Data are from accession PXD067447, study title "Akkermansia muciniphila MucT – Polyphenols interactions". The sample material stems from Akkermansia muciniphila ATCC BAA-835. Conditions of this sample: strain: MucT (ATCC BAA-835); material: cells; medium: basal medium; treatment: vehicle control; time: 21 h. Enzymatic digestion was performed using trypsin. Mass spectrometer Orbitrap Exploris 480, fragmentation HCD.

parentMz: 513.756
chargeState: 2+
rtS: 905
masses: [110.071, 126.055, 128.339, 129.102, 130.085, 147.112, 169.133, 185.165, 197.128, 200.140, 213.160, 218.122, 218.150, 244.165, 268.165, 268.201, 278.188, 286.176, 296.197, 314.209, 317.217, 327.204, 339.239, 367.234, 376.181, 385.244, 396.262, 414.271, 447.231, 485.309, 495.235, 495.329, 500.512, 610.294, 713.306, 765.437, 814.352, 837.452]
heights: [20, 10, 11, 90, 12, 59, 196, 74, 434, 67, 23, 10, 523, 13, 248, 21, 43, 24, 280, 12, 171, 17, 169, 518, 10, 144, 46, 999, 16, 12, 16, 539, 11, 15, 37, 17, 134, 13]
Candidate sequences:
1) LVTCYTGNR, 90%
PTMs: none; Molecular formula: C43H71N13O14S; Monoisotopic mass: 1025.4964 Da; Bond coverage: 4 of 8; Protein: protein-tyrosine-phosphatase (Amuc_1697, B2UM71); Protein's organism: Akkermansia muciniphila; Precursor neutral mass: 1025.497 Da; Order taken from the database: L1-V2, T6-R9
Peak assignments:
185.165	a2
213.160	b2
296.197	b3-18
314.209	b3
447.231	y4
610.294	y5
713.306	y6
814.352	y7